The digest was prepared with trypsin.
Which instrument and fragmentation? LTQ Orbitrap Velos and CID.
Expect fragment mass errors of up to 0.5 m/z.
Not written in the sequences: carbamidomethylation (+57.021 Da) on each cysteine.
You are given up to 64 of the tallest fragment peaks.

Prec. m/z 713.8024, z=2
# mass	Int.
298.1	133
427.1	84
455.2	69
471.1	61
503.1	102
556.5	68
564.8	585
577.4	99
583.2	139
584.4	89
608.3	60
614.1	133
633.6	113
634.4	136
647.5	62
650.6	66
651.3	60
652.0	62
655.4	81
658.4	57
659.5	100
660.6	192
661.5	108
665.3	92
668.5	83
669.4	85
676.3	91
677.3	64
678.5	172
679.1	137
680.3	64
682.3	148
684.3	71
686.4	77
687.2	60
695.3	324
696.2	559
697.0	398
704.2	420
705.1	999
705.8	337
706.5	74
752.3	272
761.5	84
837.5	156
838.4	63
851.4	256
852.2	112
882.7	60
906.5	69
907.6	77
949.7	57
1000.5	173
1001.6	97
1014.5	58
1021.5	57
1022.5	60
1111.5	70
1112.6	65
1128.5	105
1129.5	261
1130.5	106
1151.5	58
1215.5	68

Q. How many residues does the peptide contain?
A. Its length is 11 residues.

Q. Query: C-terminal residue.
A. Lysine, symbol K.

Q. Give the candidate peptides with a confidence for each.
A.
  CHEYGFLDEEK: 0.99

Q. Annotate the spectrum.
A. 298.1: b2, 427.1: b3, 705.1: precursor-H2O(2+), 837.5: y7, 838.4: y7 13C, 1000.5: y8, 1001.6: y8 13C, 1022.5: b8, 1111.5: y9-H2O, 1129.5: y9, 1130.5: y9 13C, 1151.5: b9

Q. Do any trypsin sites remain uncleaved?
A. Missed sites: 0.